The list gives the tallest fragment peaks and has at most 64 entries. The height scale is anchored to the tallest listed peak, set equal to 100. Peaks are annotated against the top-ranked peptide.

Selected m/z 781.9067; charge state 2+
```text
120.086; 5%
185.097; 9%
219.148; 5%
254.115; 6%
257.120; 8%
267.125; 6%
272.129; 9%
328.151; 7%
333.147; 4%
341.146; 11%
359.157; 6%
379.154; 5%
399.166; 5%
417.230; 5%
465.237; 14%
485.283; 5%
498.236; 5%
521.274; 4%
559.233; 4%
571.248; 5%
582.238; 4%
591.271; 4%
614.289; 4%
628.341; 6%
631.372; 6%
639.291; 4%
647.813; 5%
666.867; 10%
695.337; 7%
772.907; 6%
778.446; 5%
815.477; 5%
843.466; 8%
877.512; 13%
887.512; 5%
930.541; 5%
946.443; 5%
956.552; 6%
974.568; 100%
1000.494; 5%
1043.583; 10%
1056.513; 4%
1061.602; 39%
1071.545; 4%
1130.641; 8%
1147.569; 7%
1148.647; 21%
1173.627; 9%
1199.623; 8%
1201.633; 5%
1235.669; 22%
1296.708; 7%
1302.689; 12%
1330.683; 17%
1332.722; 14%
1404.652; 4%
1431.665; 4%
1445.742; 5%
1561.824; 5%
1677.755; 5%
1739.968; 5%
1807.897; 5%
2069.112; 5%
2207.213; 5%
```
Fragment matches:
- y5, 631.37
- y6 +F, 778.45
- y7 +V, 877.51
- y8 +P, 974.57
- y9 +S, 1061.60
- y10 +S, 1148.65
- y11 +S, 1235.67
- y12 +P, 1332.72
- y12²⁺, 666.87
- b3 +[Acetyl]-TSP, 328.15
- b11, 1201.63
- b12 +E, 1330.68
- y8-H2O, 956.55
- y9-H2O, 1043.58
- y10-H2O, 1130.64
- b6-H2O, 571.25
- b10-NH3, 1071.55
- a11, 1173.63
- a12, 1302.69
- precursor-H2O²⁺, 772.91
- internal SPS-H2O, 254.12
- internal SPS, 272.13
- internal SPSS, 359.16
Possible identities:
1. [Acetyl]-TSPSSSPVFRLETL, probability 99%
PTMs: acetylation on the N-terminus | Molecular formula: C69H111N17O24 | Explained intensity: 59% | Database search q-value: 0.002 | Taxon: Homo sapiens | Neutral mass: 1561.799 Da | Residues the ladder does not order: T1-S2, R10-L11, T13-L14

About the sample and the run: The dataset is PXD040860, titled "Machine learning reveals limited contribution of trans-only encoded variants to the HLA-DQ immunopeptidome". This one is from Homo sapiens. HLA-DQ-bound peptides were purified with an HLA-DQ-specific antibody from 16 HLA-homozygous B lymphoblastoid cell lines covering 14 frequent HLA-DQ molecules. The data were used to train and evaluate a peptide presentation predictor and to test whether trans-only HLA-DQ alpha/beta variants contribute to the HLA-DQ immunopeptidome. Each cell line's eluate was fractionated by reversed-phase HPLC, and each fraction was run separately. Recorded for this sample: run type: fraction series; strain: IHW09052; material: HLA-homozygous B lymphoblastoid cells; medium: RPMI with 15% fetal bovine serum and sodium pyruvate; extract: HLA-DQ-bound peptides (SPVL3 antibody affinity eluate); fraction: RP-HPLC fraction 25. The spectra come from peptides that were not subjected to protease digestion. Recorded on TripleTOF 5600.